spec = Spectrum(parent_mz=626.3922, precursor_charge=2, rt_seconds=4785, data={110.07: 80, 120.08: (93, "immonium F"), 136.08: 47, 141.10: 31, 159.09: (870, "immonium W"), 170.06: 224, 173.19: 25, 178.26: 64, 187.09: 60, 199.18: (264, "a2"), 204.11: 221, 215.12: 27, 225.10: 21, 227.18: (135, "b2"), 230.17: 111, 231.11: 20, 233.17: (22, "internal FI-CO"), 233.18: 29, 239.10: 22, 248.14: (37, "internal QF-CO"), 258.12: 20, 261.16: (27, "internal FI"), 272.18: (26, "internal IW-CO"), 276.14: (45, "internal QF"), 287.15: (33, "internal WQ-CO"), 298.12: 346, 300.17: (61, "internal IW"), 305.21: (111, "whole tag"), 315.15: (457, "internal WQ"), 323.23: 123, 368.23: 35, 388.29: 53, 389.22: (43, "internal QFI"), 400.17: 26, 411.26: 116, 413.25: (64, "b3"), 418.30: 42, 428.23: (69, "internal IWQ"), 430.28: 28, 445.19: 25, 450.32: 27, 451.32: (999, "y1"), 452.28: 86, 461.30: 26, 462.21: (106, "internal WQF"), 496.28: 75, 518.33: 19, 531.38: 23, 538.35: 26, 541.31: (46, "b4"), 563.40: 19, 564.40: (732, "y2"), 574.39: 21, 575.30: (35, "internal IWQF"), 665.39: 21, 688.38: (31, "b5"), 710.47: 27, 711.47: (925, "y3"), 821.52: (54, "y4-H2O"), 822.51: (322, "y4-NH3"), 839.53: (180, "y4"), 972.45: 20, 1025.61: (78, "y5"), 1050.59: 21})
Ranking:
#1 IIWQFIK[TMTpro] (firm, 98%)
Mods: a TMTpro tag on K7; Molecular formula: C57[13C]7H99N11[15N]2O12; Theoretical neutral mass: 1250.7712 Da; Mass error: -1.1 ppm; Order not fixed by the main ion series: none

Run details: The sample under study is from Mus musculus. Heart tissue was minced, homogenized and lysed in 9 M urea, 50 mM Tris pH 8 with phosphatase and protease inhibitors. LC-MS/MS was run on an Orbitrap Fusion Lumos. Experimental condition: material: heart. Proteins were digested with trypsin. Spectra were recorded on Orbitrap Fusion Lumos using HCD fragmentation.